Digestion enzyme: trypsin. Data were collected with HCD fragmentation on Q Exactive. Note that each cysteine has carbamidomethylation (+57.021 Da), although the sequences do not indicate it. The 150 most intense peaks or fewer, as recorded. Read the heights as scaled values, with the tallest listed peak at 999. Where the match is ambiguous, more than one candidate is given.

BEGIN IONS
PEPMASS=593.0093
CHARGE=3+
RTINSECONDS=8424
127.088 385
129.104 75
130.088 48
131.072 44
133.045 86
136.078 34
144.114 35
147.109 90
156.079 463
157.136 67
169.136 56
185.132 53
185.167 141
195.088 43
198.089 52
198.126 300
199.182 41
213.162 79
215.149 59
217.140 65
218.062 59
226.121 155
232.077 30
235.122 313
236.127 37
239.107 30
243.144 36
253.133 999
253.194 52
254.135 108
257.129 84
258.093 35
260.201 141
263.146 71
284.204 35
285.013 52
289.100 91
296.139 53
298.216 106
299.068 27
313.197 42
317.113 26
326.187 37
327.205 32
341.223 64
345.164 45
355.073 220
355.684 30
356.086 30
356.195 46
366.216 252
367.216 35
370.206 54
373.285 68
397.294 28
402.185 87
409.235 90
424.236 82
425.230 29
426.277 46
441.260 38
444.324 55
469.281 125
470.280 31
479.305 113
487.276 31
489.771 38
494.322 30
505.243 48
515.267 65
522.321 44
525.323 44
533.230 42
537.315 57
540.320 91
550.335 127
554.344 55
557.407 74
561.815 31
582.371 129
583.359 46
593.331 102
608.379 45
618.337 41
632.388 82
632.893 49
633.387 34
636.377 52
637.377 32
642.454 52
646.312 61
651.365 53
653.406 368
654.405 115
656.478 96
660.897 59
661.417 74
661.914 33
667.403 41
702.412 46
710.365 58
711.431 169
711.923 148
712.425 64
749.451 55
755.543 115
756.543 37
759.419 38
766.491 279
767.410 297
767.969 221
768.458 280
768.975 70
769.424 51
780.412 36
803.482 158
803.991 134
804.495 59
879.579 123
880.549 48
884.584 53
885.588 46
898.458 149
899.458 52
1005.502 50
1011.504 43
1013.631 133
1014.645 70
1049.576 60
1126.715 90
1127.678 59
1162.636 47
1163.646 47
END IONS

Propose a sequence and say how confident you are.
IVQQIAILMGCAILPH
Assignment confidence: high
Other candidates: n/a

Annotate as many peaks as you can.
mz,ion
156.079,y1
253.133,y2
366.216,y3
479.305,y4
550.335,y5
710.365,y6
355.684,y6^2
213.162,b2
341.223,b3
469.281,b4
582.371,b5
653.406,b6
766.491,b7
879.579,b8
235.122,y2-H2O
636.377,b6-NH3
185.167,a2
289.100,int(GCA)
298.216,int(IAI)
345.164,int(CAI)
356.195,int(VQQ)
402.185,int(GCAI)
426.277,int(QIAI)
133.045,imm. C(cam)
236.127,y2-H2O isotope
254.135,y2 isotope
367.216,y3 isotope
470.280,b4 isotope
637.377,b6-NH3 isotope
654.405,b6 isotope

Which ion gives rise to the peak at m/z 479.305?
m/z 479.305 is due to y4, that is, the last 4 residues (ILPH), charge 1+.

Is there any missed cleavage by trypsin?
No.